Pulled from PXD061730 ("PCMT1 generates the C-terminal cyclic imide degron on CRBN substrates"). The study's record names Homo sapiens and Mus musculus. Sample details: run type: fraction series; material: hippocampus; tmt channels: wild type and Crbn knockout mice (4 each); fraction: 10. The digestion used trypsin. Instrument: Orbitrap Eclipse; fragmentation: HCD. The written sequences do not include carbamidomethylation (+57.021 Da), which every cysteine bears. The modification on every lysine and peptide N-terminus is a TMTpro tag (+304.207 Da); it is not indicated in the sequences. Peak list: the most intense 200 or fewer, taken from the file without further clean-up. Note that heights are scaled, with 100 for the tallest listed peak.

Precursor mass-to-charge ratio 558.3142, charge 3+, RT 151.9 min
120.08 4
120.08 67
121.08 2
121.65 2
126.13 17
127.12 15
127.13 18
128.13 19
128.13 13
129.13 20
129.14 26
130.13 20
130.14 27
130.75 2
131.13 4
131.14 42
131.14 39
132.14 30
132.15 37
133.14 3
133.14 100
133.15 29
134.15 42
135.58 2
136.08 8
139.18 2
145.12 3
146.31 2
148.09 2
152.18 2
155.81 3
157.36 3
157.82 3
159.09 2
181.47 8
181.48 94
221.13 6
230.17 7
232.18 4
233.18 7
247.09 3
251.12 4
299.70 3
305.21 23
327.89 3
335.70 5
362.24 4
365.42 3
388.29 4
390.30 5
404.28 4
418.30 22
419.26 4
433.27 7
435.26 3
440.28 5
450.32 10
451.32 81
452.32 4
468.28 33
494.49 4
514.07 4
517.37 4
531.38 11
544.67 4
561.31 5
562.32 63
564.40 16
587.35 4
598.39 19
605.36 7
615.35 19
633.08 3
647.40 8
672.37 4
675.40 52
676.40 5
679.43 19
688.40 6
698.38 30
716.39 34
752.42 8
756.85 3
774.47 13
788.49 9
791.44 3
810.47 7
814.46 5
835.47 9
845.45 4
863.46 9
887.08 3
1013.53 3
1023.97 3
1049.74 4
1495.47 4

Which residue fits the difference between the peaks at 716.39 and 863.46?
A residue mass of 147.07, that of phenylalanine (F), matches the observed gap of 147.07.

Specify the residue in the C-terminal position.
Lysine (K).

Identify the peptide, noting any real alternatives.
YFTFMDLK, 99%

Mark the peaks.
tag reporter at 133.14 | y1 at 451.32 | F immonium at 120.08 | tag reporter at 131.14 | tag reporter at 134.15 | tag reporter at 131.14 | tag reporter at 132.15 | b3 at 716.39 | b1 at 468.28 | b3-18 at 698.38 | tag reporter at 132.14 | tag reporter at 133.15 | tag reporter at 130.14 | tag reporter at 129.14 | intact tag at 305.21 | tag reporter at 129.13 | tag reporter at 130.13 | b2 at 615.35 | y3 at 679.43 | tag reporter at 128.13 | tag reporter at 127.13 | tag reporter at 126.13 | y2 at 564.40 | tag reporter at 127.12 | tag reporter at 128.13 | b4 at 863.46 | a4 at 835.47 | Y immonium at 136.08 | y4 at 810.47 | a3 at 688.40 | a1 at 440.28 | b4-18 at 845.45 | y1 M+1 at 452.32 | a2 at 587.35 | tag reporter at 131.13 | tag reporter at 133.14 | F immonium M+1 at 121.08